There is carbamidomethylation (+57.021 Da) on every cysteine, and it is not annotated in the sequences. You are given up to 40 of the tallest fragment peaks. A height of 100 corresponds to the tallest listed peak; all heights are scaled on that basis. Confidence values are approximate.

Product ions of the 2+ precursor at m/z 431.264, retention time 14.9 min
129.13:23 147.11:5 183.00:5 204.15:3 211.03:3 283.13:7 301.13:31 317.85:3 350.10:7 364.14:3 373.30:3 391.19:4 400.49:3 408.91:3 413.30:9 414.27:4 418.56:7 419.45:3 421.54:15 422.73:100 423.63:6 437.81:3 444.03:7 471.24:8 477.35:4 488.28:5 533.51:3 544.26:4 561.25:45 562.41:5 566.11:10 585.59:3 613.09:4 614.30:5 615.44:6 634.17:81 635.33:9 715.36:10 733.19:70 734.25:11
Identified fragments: y1-H2O = 129.13, y1 = 147.11, y2 = 204.15, b2-NH3 = 211.03, y3-H2O = 283.13, y3 = 301.13, b3-H2O = 373.30, b3 = 391.19, y5 = 471.24, b5-NH3 = 544.26, b5 = 561.25, b5 isotope = 562.41, y6 = 634.17, y6 isotope = 635.33, b7 = 715.36, y7 = 733.19, y7 isotope = 734.25
Best match: KVYGIPGK (near certain)
Calculated monoisotopic mass: 860.5120 Da
Share of listed intensity explained: 60%
Backbone bonds with an ion: 6 of 7
Organism: Akkermansia muciniphila
Neutral mass: 860.513 Da

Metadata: Origin (species): Akkermansia muciniphila ATCC BAA-835. Cell pellets lysed in SDS/DTT buffer by sonication; 40 µg protein run on a Bis-Tris gel, each lane cut into 3 slices, in-gel trypsin digestion; nLC-MS/MS on LTQ-Orbitrap XL, MaxQuant label-free quantification. Digestion was done with trypsin. Method used for fragmentation: CID. Fragment masses are of low resolution, good to about 0.5 m/z.